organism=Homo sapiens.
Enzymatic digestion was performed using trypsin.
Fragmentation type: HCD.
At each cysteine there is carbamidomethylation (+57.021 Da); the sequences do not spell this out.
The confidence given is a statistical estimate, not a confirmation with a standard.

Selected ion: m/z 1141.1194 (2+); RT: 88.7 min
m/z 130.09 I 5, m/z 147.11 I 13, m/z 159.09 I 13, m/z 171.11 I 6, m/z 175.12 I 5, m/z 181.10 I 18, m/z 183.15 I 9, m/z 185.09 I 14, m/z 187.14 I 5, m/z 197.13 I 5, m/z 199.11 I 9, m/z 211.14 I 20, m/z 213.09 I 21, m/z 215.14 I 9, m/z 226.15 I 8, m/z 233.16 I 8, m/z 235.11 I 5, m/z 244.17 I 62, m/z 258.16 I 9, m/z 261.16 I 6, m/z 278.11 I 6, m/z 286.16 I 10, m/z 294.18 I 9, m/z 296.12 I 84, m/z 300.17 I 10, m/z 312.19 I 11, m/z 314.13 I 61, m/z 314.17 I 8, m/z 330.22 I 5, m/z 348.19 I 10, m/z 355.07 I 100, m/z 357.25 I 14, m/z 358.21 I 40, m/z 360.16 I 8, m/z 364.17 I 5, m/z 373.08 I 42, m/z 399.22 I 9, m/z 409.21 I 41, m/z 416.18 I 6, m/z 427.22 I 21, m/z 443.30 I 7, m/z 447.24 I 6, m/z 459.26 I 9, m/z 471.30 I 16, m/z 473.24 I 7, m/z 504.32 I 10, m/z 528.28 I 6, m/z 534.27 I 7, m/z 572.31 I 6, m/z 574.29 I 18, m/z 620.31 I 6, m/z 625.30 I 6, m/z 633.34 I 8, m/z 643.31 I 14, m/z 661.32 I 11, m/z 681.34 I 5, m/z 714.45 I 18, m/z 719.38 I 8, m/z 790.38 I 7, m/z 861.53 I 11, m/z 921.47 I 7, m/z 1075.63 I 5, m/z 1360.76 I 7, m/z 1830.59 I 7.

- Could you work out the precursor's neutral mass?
  Computed: 2280.224 Da. Method: (m/z − 1.00728) × 2.

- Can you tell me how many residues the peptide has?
  Peptide length = 19 residues.

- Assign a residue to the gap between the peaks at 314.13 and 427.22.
  The two peaks differ by 113.09; this matches leucine or isoleucine (L/I), residue mass 113.08.

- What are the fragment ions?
  147.11: y1 +K
244.17: y2 +P
357.25: y3 +L
504.32: y4 +F
714.45: y6 +PL
861.53: y7 +F
1360.76: y11
213.09: b2 +DP
314.13: b3 +T
427.22: b4 +L
574.29: b5 +F
661.32: b6 +S
921.47: b8 +FL
130.09: y1-NH3
226.15: y2-H2O
296.12: b3-H2O
409.21: b4-H2O
643.31: b6-H2O
790.38: b7-H2O
185.09: a2
399.22: a4
171.11: int PT-CO
181.10: int PT-H2O
183.15: int PL-CO
187.14: int TL-CO
197.13: int TL-H2O
199.11: int PT
211.14: int PL
215.14: int TL
233.16: int LF-CO
235.11: int FS
258.16: int WV-CO
261.16: int LF
286.16: int WV
294.18: int PTL-H2O
300.17: int LW
312.19: int PTL
314.17: int VVD
348.19: int LFS
358.21: int FPL
360.16: int DFP
447.24: int FLW
459.26: int PTLF
471.30: int PLFL
473.24: int DFPL
534.27: int SFLW
159.09: Imm-W

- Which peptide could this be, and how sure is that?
  DPTLFSFLWVVDFPLFLPK
Reliability: 99%